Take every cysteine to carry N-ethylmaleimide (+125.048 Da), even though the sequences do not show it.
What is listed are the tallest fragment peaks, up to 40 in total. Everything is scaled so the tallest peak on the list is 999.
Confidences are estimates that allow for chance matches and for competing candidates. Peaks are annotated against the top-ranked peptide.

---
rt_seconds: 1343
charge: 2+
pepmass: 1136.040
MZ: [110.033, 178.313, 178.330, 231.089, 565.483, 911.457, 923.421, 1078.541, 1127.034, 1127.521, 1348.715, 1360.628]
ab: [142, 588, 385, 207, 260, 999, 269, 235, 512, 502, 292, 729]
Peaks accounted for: {"911.46": "y9", "1078.54": "y21++", "923.42": "b9", "1360.63": "b13", "1127.03": "precursor-H2O++", "1127.52": "precursor-NH3++"}
Suggested sequence: DSQGAEHVVHTQAPPPSASNNK, 0.60

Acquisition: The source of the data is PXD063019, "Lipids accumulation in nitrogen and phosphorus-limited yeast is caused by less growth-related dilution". The study covers Yarrowia lipolytica and Rhodotorula toruloides. The sample: strain: IFO0880; material: cells; method: label-free data-dependent acquisition, Orbitrap Fusion Lumos. Digestion of the proteins employed trypsin. MS2 fragmentation method: HCD.